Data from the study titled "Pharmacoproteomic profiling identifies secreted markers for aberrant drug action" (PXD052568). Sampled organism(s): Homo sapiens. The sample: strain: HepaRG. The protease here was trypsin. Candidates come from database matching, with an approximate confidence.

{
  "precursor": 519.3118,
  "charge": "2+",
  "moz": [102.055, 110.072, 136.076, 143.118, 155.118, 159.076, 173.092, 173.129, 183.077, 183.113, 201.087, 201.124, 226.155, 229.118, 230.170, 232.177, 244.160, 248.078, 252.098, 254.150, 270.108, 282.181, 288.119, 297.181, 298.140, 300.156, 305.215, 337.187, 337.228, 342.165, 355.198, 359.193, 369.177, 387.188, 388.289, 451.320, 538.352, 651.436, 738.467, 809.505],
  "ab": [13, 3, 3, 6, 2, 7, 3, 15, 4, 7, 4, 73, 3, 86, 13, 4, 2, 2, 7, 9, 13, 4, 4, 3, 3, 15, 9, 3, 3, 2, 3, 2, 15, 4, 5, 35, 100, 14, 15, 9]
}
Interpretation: VEASISK[+304.2071]
Posterior probability: 98%
Mass error: +0.1 ppm | Intensity explained: 81% | Backbone bonds with an ion: 5 of 6 | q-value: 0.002 | Precursor neutral mass: 1036.609 Da
Peak labels: 102.055 (imm(E)) | 159.076 (int AS) | 173.092 (int EA-CO) | 183.077 (int EA-H2O) | 201.087 (int EA) | 201.124 (a2) | 229.118 (b2) | 270.108 (int EAS-H2O) | 288.119 (int EAS) | 300.156 (b3) | 305.215 (tag ion) | 359.193 (a4) | 369.177 (b4-H2O) | 387.188 (b4) | 451.320 (y1) | 538.352 (y2) | 651.436 (y3) | 738.467 (y4) | 809.505 (y5)